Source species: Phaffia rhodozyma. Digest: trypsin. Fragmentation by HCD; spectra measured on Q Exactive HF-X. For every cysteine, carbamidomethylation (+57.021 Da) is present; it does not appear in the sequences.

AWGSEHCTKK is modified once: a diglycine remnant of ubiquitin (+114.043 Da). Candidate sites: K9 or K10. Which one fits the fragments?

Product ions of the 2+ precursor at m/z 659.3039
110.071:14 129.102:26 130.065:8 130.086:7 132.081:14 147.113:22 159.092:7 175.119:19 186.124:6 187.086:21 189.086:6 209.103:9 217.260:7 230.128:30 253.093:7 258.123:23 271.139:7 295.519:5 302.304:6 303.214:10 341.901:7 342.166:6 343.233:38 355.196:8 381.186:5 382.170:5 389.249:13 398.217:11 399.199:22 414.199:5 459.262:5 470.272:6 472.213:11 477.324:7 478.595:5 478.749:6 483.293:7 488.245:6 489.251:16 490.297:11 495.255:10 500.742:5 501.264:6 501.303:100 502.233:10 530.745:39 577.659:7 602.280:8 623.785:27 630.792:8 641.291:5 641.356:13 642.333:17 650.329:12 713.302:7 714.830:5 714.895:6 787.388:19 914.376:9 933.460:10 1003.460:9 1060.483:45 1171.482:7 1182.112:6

Assigned site K9: AWGSEHCTK(+114.04)K. The signal assigned to y1 at 147.113 and b9 at 1171.482 is compatible with K9 and not with K10.

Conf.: high
Assigned peaks:
* 147.11 = y1
* 389.25 = y2
* 490.30 = y3
* 650.33 = y4
* 787.39 = y5
* 1003.46 = y7
* 502.23 = y7²⁺
* 1060.48 = y8
* 530.75 = y8²⁺
* 623.79 = y9²⁺
* 258.12 = b2
* 1171.48 = b9
* 129.10 = y1-H2O
* 130.09 = y1-NH3
* 230.13 = a2
* 110.07 = immonium H
* 159.09 = immonium W